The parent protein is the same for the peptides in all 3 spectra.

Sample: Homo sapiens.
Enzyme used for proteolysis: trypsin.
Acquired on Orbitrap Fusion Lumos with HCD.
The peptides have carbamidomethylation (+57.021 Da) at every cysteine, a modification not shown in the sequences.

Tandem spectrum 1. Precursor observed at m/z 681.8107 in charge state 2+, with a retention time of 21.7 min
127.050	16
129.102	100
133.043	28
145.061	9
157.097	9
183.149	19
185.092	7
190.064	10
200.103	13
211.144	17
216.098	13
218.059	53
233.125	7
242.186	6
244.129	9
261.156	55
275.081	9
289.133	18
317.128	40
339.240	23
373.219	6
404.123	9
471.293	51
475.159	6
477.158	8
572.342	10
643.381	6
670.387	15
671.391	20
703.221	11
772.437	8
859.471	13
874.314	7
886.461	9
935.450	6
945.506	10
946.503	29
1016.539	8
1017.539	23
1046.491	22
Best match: CGVCNEATPIKN
Chance of being right: 0.99
Peak identities:
127.050	16	n/a
129.102	100	internal GV-CO
133.043	28	a1+
145.061	9	n/a
157.097	9	internal GV
183.149	19	internal PI-CO
185.092	7	n/a
190.064	10	a2+
200.103	13	n/a
211.144	17	internal PI
216.098	13	n/a
218.059	53	b2+
233.125	7	n/a
242.186	6	internal IK
244.129	9	y2-NH3+
261.156	55	y2+
275.081	9	internal CN
289.133	18	a3+
317.128	40	b3+
339.240	23	internal PIK
373.219	6	n/a
404.123	9	internal CNE
471.293	51	y4+
475.159	6	internal CNEA
477.158	8	b4+
572.342	10	y5+
643.381	6	y6+
670.387	15	n/a
671.391	20	n/a
703.221	11	b6-NH3+
772.437	8	n/a
859.471	13	n/a
874.314	7	b8-H2O+
886.461	9	y8+
935.450	6	n/a
945.506	10	n/a
946.503	29	n/a
1016.539	8	n/a
1017.539	23	n/a
1046.491	22	y9+

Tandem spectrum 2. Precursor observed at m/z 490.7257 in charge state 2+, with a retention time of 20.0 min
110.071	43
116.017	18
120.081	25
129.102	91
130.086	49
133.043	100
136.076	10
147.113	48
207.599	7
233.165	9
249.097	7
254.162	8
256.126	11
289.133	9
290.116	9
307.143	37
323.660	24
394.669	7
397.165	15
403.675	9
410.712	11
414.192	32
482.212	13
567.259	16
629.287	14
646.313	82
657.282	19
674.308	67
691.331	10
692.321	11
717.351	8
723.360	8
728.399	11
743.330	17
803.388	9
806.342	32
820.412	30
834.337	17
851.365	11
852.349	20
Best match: CPRPYCK
Chance of being right: 0.99
Peak identities:
110.071	43	n/a
116.017	18	n/a
120.081	25	n/a
129.102	91	y1-H2O+
130.086	49	y1-NH3+
133.043	100	a1+
136.076	10	Imm-Y
147.113	48	y1+
207.599	7	n/a
233.165	9	n/a
249.097	7	n/a
254.162	8	internal PR
256.126	11	b4++
289.133	9	y2-H2O+
290.116	9	y2-NH3+
307.143	37	y2+
323.660	24	n/a
394.669	7	n/a
397.165	15	b3-NH3+
403.675	9	n/a
410.712	11	y6++
414.192	32	b3+
482.212	13	precursor-NH3++
567.259	16	y4+
629.287	14	n/a
646.313	82	a5+
657.282	19	b5-NH3+
674.308	67	b5+
691.331	10	n/a
692.321	11	n/a
717.351	8	n/a
723.360	8	y5+
728.399	11	n/a
743.330	17	n/a
803.388	9	y6-NH3+
806.342	32	a6+
820.412	30	y6+
834.337	17	b6+
851.365	11	n/a
852.349	20	n/a

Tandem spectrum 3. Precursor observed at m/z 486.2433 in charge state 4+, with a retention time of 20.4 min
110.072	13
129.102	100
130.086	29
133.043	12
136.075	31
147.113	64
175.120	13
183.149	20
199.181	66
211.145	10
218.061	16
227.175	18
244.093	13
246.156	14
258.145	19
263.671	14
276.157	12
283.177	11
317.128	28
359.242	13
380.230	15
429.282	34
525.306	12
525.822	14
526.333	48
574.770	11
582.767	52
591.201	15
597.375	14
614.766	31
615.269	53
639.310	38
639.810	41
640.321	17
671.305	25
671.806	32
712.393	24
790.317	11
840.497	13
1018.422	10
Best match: CGVCNEATPIKN(deam)APPGKK
Chance of being right: 0.99
Peak identities:
110.072	13	n/a
129.102	100	y1-H2O+
130.086	29	y1-NH3+
133.043	12	a1+
136.075	31	n/a
147.113	64	y1+
175.120	13	n/a
183.149	20	n/a
199.181	66	n/a
211.145	10	n/a
218.061	16	b2+
227.175	18	n/a
244.093	13	n/a
246.156	14	n/a
258.145	19	n/a
263.671	14	y5++
276.157	12	n/a
283.177	11	internal PGK
317.128	28	b3+
359.242	13	n/a
380.230	15	internal PPGK
429.282	34	y4+
525.306	12	internal PIKN(deam)A
525.822	14	y10++
526.333	48	y5+
574.770	11	n/a
582.767	52	n/a
591.201	15	b5+
597.375	14	y6+
614.766	31	n/a
615.269	53	n/a
639.310	38	n/a
639.810	41	n/a
640.321	17	n/a
671.305	25	n/a
671.806	32	n/a
712.393	24	y7+
790.317	11	n/a
840.497	13	y8+
1018.422	10	n/a

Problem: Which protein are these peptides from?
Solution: Type 1 phosphatidylinositol 4,5-bisphosphate 4-phosphatase (PIP4P1, Q86T03).

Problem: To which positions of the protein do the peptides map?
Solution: CGVCNEATPIKN (104-115), CGVCNEATPIKNAPPGKK (104-121), CPRPYCK (142-148).

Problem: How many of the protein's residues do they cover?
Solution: A total of 25 of 277 residues (9%).